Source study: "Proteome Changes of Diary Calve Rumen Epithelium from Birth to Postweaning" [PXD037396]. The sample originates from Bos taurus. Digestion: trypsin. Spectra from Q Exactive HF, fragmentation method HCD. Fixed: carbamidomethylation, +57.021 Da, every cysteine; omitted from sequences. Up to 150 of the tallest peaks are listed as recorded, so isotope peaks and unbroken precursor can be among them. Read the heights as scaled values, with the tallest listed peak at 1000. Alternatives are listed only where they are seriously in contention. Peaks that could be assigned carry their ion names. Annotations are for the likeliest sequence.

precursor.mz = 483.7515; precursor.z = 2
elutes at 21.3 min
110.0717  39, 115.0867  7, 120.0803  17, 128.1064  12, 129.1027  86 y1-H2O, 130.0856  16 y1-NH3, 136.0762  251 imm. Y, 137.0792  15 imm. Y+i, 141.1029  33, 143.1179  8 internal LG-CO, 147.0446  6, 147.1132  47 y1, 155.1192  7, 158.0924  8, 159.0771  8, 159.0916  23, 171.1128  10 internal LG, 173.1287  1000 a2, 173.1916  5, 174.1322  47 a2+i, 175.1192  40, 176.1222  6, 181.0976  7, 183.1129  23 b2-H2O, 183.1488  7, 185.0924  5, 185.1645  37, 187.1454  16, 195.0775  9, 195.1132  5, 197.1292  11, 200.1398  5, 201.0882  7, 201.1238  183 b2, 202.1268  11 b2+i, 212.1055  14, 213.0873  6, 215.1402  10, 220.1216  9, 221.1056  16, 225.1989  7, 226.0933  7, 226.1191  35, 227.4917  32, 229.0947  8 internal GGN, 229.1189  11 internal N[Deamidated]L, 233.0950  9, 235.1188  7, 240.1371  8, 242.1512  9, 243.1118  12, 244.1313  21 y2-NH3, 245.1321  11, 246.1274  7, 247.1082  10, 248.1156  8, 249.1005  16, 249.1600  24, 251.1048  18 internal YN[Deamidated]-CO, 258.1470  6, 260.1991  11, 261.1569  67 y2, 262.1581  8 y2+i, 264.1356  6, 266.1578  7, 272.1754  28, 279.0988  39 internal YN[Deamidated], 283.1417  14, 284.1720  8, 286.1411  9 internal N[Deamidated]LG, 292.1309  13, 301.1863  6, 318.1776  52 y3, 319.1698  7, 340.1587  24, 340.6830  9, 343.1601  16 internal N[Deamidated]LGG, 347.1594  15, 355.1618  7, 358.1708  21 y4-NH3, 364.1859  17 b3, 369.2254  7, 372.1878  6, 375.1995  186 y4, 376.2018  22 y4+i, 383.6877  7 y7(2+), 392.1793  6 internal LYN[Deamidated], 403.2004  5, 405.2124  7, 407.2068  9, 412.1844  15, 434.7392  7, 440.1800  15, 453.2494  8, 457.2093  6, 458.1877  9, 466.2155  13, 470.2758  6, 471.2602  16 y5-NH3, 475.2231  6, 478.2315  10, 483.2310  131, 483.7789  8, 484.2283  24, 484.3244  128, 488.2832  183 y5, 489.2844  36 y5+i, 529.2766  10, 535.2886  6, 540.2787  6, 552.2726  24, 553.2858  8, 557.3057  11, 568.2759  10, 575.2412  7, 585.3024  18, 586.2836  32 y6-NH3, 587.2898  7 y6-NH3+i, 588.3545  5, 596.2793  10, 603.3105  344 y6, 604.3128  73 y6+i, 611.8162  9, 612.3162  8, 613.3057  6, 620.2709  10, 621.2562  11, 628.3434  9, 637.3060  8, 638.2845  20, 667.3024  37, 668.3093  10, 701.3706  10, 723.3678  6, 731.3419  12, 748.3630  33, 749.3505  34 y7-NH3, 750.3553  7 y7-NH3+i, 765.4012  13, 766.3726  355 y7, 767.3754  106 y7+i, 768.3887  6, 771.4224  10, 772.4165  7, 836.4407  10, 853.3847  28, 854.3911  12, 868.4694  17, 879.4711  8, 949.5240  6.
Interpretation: SLYN[Deamidated]LGGNK, very strong
Molecular formula: C42H67N11O15
Calculated monoisotopic mass: 965.4818 Da
Error: +6.9 ppm
Matched intensity: 68%
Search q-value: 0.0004
Order taken from the database: S1-L2